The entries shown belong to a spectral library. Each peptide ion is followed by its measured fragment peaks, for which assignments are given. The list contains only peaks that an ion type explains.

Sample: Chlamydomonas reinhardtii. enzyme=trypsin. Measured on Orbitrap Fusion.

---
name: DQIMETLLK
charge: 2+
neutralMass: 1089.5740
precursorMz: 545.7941
mz: [130.086, 226.082, 227.066, 244.092, 260.196, 373.280, 456.318, 474.326, 603.370, 734.410, 847.493]
intensity: [12, 20, 45, 73, 40, 17, 18, 16, 37, 100, 92]
annotation: ["y1-NH3", "b2-H2O", "b2-NH3", "b2", "y2", "y3", "y4-H2O", "y4", "y5", "y6", "y7"]
Confidence in the match: almost certain, 99%

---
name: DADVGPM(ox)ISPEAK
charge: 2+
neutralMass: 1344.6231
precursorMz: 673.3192
mz: [218.150, 302.098, 401.167, 444.245, 522.772, 531.278, 881.474, 888.450, 945.469]
intensity: [33, 100, 25, 40, 31, 27, 34, 51, 72]
annotation: ["y2", "b3", "b4", "y4", "y10++", "y5", "y9-CH4SO", "y8", "y9"]
Confidence in the match: almost certain, 99%